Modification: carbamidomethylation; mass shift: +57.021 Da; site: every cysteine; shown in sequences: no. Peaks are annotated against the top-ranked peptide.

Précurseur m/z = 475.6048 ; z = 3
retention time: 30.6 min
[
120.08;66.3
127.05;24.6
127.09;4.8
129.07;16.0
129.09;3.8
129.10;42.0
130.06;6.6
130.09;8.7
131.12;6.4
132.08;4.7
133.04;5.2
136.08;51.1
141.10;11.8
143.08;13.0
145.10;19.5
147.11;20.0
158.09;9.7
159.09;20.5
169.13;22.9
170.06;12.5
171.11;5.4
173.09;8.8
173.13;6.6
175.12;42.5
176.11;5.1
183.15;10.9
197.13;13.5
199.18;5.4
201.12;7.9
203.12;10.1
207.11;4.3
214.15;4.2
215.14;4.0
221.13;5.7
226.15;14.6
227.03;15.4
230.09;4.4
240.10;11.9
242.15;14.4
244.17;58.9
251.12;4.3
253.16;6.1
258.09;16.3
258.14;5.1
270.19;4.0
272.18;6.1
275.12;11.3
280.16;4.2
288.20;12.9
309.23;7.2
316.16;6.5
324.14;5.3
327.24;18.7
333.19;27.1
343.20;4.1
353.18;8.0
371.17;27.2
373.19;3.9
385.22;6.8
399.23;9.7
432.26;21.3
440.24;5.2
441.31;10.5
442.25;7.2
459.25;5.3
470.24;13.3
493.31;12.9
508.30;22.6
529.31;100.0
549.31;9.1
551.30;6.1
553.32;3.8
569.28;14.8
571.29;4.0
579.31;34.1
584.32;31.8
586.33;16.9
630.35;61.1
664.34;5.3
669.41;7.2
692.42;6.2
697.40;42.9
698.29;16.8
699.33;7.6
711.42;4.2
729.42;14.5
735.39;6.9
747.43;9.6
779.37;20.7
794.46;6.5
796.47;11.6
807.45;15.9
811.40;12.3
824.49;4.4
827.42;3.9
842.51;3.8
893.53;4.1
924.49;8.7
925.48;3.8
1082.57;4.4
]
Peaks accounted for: no assignments
Leading candidate: no confident match
Observed mass: 1423.793 Da
Some peaks fit a peptide that may have been co-isolated: KVVPCLVTPVTGR/3 at m/z 475.95, with y1 175.12, b3 327.24, y3 333.19, y4 432.26, y5 529.31, b5 584.32, y6 630.35, b6 697.40, b7 796.47, y8 842.51

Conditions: In terms of species, the sample is from Homo sapiens. The proteins had been digested by trypsin. Acquisition: HCD on Orbitrap Exploris 480.